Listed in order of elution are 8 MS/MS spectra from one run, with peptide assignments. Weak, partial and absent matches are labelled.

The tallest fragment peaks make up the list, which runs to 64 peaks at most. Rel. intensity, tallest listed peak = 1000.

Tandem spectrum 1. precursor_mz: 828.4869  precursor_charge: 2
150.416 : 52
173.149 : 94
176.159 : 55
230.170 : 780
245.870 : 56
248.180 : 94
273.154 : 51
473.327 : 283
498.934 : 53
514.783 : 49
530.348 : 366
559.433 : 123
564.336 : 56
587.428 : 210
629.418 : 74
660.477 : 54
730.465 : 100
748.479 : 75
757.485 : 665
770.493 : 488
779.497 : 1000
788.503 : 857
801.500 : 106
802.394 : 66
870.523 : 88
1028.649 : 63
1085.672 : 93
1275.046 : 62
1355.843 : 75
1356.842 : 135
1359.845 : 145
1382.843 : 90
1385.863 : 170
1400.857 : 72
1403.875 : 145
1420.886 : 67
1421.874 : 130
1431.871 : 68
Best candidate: [TMT6plex]-K[TMT6plex]TS[Phospho]ATVGPK[TMT6plex] (prob. 95%) or [TMT6plex]-K[TMT6plex]T[Phospho]SATVGPK[TMT6plex] (prob. 5%)
Positional isomers that this scan does not fully resolve.
Matched peaks (top candidate): 473.327 [y2 +PK[TMT6plex]] | 530.348 [y3 +G] | 629.418 [y4 +V] | 730.465 [y5 +T] | 801.500 [y6 +A] | 587.428 [b1 +[TMT6plex]-K[TMT6plex]] | 870.523 [y7-H3PO4] | 1028.649 [b6-H3PO4] | 1085.672 [b7-H3PO4] | 559.433 [a1] | 660.477 [a2] | 779.497 [precursor-H3PO4++] | 230.170 [tag ion]

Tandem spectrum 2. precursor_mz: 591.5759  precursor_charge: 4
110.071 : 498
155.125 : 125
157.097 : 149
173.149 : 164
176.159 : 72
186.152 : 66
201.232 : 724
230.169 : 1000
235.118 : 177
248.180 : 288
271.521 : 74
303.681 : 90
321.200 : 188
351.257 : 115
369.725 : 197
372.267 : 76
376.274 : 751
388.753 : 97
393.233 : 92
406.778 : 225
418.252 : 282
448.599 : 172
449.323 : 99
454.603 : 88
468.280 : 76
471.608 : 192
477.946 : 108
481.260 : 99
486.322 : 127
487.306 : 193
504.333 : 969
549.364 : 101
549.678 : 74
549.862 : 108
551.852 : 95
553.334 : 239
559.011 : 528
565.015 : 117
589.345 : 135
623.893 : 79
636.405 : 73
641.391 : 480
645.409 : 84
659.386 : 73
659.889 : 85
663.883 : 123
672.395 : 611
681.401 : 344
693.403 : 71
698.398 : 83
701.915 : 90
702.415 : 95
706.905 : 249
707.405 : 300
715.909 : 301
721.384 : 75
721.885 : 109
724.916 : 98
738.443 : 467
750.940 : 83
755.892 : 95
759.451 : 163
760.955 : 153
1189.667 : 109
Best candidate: [TMT6plex]-K[TMT6plex]RS[Phospho]LATMDSPPHQK[TMT6plex] (prob. 95%)
Matched peaks: 376.274 [y1 +K[TMT6plex]] | 504.333 [y2 +Q] | 641.391 [y3 +H] | 321.200 [y3++] | 738.443 [y4 +P] | 369.725 [y4++] | 418.252 [y5++ +P] | 372.267 [b2++ +[TMT6plex]-K[TMT6plex]R] | 721.384 [b8++] | 481.260 [b8+++] | 486.322 [y2-H2O] | 487.306 [y2-NH3] | 406.778 [b3-H3PO4++] | 549.364 [b6-H3PO4++] | 589.345 [b6-H2O++] | 672.395 [b8-H3PO4++] | 715.909 [b9-H3PO4++] | 755.892 [b9-H2O++] | 235.118 [int. PH] | 110.071 [imm(H)] | 230.169 [tag ion] | 549.862 [b6-H3PO4++ M+1] | 721.885 [b8++ M+1]

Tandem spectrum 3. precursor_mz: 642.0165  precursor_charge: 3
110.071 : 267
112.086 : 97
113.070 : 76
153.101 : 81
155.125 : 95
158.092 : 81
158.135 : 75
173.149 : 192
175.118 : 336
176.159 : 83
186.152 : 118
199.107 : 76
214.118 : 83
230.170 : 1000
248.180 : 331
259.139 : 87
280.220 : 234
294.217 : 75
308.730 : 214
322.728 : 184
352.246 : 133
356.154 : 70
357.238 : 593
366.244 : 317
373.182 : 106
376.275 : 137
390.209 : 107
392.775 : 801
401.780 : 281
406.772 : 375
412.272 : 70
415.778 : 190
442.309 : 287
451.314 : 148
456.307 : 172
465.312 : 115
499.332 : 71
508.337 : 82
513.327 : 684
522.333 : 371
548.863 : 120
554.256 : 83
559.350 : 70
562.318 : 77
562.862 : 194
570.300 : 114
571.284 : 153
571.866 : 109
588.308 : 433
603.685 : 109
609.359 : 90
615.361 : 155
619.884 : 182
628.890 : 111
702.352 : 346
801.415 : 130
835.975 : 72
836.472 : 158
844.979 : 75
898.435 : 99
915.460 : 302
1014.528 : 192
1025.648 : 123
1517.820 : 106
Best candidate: [TMT6plex]-K[TMT6plex]GS[Phospho]VVNVNPTNTR (prob. 99%)
Matched peaks: 175.118 [y1 +R] | 390.209 [y3 +NT] | 588.308 [y5 +PT] | 702.352 [y6 +N] | 801.415 [y7 +V] | 915.460 [y8 +N] | 1014.528 [y9 +V] | 294.217 [b1++ +[TMT6plex]-K[TMT6plex]] | 322.728 [b2++ +G] | 562.318 [b6++] | 158.092 [y1-NH3] | 259.139 [y2-NH3] | 373.182 [y3-NH3] | 570.300 [y5-H2O] | 571.284 [y5-NH3] | 898.435 [y8-NH3] | 357.238 [b3-H3PO4++] | 406.772 [b4-H3PO4++] | 456.307 [b5-H3PO4++] | 1025.648 [b6-H3PO4] | 513.327 [b6-H3PO4++] | 562.862 [b7-H3PO4++] | 619.884 [b8-H3PO4++] | 1517.820 [b10-NH3] | 609.359 [precursor-H3PO4+++] | 199.107 [int. PT] | 214.118 [int. VN] | 112.086 [imm(R-NH3)] | 230.170 [tag ion]

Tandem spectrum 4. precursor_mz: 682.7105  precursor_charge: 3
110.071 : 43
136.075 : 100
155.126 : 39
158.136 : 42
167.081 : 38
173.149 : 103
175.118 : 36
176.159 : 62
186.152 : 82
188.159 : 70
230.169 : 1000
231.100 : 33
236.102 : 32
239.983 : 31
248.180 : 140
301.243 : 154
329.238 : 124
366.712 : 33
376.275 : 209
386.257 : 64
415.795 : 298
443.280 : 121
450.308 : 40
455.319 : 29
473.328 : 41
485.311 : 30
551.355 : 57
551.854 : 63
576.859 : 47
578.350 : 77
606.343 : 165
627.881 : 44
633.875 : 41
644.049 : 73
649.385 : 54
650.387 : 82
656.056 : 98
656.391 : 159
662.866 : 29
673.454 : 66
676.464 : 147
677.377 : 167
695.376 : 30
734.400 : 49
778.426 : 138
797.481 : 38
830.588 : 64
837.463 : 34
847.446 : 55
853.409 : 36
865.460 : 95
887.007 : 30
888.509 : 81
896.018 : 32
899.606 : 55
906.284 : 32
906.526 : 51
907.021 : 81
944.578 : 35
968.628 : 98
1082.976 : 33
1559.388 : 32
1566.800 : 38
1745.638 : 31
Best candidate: [TMT6plex]-VGGYATSPSS[Phospho]PK[TMT6plex]K[TMT6plex] (prob. 95%)
Matched peaks: 376.275 [y1 +K[TMT6plex]] | 830.588 [y3 +PK[TMT6plex]] | 415.795 [y3++] | 329.238 [b1 +[TMT6plex]-V] | 386.257 [b2 +G] | 443.280 [b3 +G] | 606.343 [b4 +Y] | 677.377 [b5 +A] | 778.426 [b6 +T] | 865.460 [b7 +S] | 899.606 [y4-H3PO4] | 450.308 [y4-H3PO4++] | 847.446 [b7-H2O] | 301.243 [a1] | 578.350 [a4] | 649.385 [a5] | 837.463 [a7] | 136.075 [imm(Y)] | 230.169 [tag ion]

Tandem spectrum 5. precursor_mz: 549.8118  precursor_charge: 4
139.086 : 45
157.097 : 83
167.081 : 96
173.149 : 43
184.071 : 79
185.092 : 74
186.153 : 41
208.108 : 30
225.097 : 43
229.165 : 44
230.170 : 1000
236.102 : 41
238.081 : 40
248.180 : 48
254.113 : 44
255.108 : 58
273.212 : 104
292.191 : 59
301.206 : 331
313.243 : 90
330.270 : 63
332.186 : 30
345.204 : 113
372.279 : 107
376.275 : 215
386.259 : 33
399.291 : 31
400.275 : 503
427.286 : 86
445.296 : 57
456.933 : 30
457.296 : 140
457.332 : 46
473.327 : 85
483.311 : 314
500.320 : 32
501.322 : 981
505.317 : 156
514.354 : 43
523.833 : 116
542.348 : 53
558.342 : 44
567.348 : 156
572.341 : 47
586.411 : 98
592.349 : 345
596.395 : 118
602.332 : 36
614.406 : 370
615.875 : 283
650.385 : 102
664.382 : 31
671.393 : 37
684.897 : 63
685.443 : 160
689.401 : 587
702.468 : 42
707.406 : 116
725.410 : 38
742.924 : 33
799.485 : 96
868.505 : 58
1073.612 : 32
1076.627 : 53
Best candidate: [TMT6plex]-AVTIANS[Phospho]PSK[TMT6plex]PSEK[TMT6plex] (prob. 98%)
Matched peaks: 376.275 [y1 +K[TMT6plex]] | 505.317 [y2 +E] | 592.349 [y3 +S] | 689.401 [y4 +P] | 345.204 [y4++] | 523.833 [y5++ +K[TMT6plex]] | 567.348 [y6++ +S] | 615.875 [y7++ +P] | 301.206 [b1 +[TMT6plex]-A] | 400.275 [b2 +V] | 501.322 [b3 +T] | 614.406 [b4 +I] | 685.443 [b5 +A] | 799.485 [b6 +N] | 671.393 [y4-H2O] | 558.342 [y6-H2O++] | 650.385 [y8-H3PO4++] | 707.406 [y9-H3PO4++] | 742.924 [y10-H3PO4++] | 483.311 [b3-H2O] | 596.395 [b4-H2O] | 868.505 [b7-H3PO4] | 273.212 [a1] | 372.279 [a2] | 473.327 [a3] | 586.411 [a4] | 157.097 [int. PS-CO] | 167.081 [int. PS-H2O] | 185.092 [int. PS] | 427.286 [int. SK[TMT6plex]-H2O] | 445.296 [int. SK[TMT6plex]] | 542.348 [int. PSK[TMT6plex]] | 230.170 [tag ion]

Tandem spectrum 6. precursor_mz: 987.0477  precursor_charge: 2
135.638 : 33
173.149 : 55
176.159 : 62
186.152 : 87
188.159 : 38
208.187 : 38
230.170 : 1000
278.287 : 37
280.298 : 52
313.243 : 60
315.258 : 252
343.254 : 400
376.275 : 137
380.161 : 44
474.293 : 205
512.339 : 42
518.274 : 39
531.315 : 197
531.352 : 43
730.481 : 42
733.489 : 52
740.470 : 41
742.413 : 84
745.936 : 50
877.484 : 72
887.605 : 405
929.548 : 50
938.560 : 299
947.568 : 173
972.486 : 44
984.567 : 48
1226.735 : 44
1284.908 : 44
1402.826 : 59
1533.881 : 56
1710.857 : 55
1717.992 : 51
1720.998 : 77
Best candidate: [TMT6plex]-IMGPNYT[Phospho]PGK[TMT6plex]K[TMT6plex] (prob. 85%) or [TMT6plex]-IMGPNY[Phospho]TPGK[TMT6plex]K[TMT6plex] (prob. 10%)
Positional isomers that this scan does not fully resolve.
Matched peaks (top candidate): 376.275 [y1 +K[TMT6plex]] | 887.605 [y4 +PGK[TMT6plex]] | 343.254 [b1 +[TMT6plex]-I] | 474.293 [b2 +M] | 531.315 [b3 +G] | 742.413 [b5 +PN] | 315.258 [a1] | 512.339 [int. PGK[TMT6plex]] | 230.170 [tag ion]

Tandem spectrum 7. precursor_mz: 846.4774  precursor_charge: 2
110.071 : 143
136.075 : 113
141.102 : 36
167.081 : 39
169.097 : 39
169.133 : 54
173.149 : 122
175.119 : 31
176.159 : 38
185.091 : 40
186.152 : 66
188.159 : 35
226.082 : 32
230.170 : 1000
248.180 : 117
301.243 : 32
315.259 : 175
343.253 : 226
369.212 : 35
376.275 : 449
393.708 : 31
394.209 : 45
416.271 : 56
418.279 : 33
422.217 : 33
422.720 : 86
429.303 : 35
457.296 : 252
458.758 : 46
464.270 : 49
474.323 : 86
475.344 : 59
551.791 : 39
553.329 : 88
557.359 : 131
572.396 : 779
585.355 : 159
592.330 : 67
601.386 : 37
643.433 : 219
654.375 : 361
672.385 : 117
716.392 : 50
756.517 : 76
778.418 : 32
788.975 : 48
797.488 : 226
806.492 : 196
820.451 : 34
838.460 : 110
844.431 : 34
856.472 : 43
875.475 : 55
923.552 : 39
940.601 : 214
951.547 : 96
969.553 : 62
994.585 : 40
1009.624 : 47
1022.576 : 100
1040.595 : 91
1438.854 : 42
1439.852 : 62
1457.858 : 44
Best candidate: [TMT6plex]-LNQS[Phospho]PSLAPVK[TMT6plex] (prob. 95%)
Matched peaks: 376.275 [y1 +K[TMT6plex]] | 475.344 [y2 +V] | 572.396 [y3 +P] | 643.433 [y4 +A] | 756.517 [y5 +L] | 940.601 [y7 +PS] | 343.253 [b1 +[TMT6plex]-L] | 457.296 [b2 +N] | 585.355 [b3 +Q] | 1009.624 [y8-H3PO4] | 654.375 [b4-H3PO4] | 838.460 [b6-H3PO4] | 951.547 [b7-H3PO4] | 1022.576 [b8-H3PO4] | 315.259 [a1] | 429.303 [a2] | 557.359 [a3] | 797.488 [precursor-H3PO4++] | 141.102 [int. AP-CO] | 167.081 [int. PS-H2O] | 169.097 [int. AP] | 185.091 [int. PS] | 369.212 [int. PSLA] | 230.170 [tag ion]

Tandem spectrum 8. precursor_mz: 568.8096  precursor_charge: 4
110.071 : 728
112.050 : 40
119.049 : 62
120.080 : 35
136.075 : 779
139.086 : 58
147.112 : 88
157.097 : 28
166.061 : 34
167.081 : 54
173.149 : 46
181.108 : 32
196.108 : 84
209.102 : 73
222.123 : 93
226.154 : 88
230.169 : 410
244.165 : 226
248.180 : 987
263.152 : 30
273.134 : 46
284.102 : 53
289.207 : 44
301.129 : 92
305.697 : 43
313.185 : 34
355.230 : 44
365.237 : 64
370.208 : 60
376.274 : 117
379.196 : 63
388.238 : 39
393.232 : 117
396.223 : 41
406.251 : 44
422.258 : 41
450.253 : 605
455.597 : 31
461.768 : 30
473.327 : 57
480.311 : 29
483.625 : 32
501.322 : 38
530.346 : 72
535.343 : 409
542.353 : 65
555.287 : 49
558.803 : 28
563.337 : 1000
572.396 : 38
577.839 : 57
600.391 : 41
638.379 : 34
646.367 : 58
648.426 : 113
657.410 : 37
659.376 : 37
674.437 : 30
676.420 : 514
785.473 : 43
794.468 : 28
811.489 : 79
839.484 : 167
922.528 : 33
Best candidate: [TMT6plex]-YGLIYHASLVGQTS[Phospho]PK[TMT6plex] (prob. 60%) or [TMT6plex]-YGLIYHAS[Phospho]LVGQTSPK[TMT6plex] (prob. 30%) or [TMT6plex]-YGLIYHASLVGQT[Phospho]SPK[TMT6plex] (prob. 5%)
Positional isomers that this scan does not fully resolve.
Matched peaks (top candidate): 376.274 [y1 +K[TMT6plex]] | 473.327 [y2 +P] | 393.232 [b1 +[TMT6plex]-Y] | 450.253 [b2 +G] | 563.337 [b3 +L] | 676.420 [b4 +I] | 839.484 [b5 +Y] | 542.353 [y3-H3PO4] | 558.803 [b8-H2O++] | 365.237 [a1] | 422.258 [a2] | 535.343 [a3] | 648.426 [a4] | 811.489 [a5] | 157.097 [int. VG] | 181.108 [int. HA-CO] | 209.102 [int. HA] | 273.134 [int. YH-CO] | 301.129 [int. YH] | 110.071 [imm(H)] | 136.075 [imm(Y)] | 230.169 [tag ion]

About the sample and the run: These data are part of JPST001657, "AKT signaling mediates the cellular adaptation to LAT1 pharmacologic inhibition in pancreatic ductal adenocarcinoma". Sample: Homo sapiens. Cell lysates digested, labelled with tandem mass tags, phosphopeptides enriched by immobilized metal affinity chromatography (stepwise elution fractions); LC-MS/MS on a Q Exactive with MS2-based TMT quantitation. Digestion was done with trypsin. The data come from Q Exactive.